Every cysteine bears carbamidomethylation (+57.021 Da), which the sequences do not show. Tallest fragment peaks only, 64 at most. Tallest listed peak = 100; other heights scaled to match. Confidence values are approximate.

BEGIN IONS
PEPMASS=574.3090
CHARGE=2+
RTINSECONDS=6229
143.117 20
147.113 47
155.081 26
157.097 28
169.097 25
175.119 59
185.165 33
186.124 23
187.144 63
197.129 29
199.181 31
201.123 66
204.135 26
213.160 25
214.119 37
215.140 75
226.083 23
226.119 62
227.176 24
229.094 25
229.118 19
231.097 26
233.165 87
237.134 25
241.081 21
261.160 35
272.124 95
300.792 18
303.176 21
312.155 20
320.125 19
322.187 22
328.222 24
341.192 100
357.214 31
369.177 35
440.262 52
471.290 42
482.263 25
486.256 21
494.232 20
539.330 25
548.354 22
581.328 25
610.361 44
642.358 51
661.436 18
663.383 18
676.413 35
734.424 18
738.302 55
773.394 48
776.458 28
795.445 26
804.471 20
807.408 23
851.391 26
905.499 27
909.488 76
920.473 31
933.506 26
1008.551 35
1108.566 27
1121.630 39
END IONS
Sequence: NQEDILLFR
Conf.: good, 90%
Chemical formula: C51H82N14O16
Cleavages seen: 6 of 8
Source protein: UPF3B, regulator of nonsense mediated mRNA decay (Upf3b, A0A0U1RRP3)
Organism: Rattus norvegicus
Residues whose order the peaks leave open: N1-Q2
Matched peaks: 175.12 = y1, 226.08 = b2-NH3, 322.19 = y2, 548.35 = y4, 661.44 = y5, 776.46 = y6, 905.50 = y7
Likely co-fragmented peptide: AADHVEDLPGALSTLSDLHAHK [z=4] - 147.11 = y1, 494.23 = b5, 738.30 = b7, 807.41 = y7, 851.39 = b8, 1108.57 = y10

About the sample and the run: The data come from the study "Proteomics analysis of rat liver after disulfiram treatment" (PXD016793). The sample was prepared from Rattus norvegicus. The proteins underwent trypsin digestion. The mass spectrometer used was Q Exactive, with HCD as the fragmentation method.